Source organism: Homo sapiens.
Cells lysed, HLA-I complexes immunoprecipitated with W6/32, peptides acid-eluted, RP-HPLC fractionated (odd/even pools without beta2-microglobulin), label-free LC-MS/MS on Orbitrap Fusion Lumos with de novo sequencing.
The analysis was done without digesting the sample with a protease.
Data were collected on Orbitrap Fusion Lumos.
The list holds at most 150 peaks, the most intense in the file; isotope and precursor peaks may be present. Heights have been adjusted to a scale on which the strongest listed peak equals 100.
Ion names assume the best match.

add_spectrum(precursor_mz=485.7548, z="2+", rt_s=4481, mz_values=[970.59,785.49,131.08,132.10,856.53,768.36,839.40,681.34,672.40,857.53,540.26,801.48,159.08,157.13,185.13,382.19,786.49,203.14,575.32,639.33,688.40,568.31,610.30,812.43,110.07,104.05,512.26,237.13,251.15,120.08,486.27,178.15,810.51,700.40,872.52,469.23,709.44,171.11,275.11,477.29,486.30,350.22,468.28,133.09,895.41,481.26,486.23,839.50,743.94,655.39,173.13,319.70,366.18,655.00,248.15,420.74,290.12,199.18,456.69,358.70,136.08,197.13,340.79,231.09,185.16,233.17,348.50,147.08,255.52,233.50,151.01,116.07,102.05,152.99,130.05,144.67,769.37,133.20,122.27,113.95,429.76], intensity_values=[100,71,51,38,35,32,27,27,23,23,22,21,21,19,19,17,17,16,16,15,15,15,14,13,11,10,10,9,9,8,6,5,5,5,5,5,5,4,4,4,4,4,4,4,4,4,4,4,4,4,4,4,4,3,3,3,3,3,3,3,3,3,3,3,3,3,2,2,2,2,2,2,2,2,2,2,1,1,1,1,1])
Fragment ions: 131.08 = a2 | 132.10 = y1 | 768.36 = b7 | 839.40 = b8 | 540.26 = b5 | 159.08 = b2 | 185.13 = y2-H2O | 382.19 = internal MLH | 203.14 = y2 | 639.33 = b6 | 568.31 = y5 | 812.43 = y7 | 110.07 = H immonium | 104.05 = M immonium | 512.26 = a5 | 350.22 = internal LHV | 481.26 = internal MLHV | 366.18 = internal HVE | 290.12 = b3 | 102.05 = E immonium | 769.37 = b7 iso1
Best hit: SAMLHVEAL
How sure: secure, 99%
Elemental formula: C42H71N11O13S | Theoretical neutral mass: 969.4954 Da | Precursor mass error: -0.3 ppm | Bonds covered: 7 of 8 | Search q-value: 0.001 | From protein: Pentatricopeptide repeat-containing protein 1, mitochondrial (PTCD1, O75127) | Protein's organism: Homo sapiens | Neutral mass: 969.495 Da | Order taken from the database: S1-A2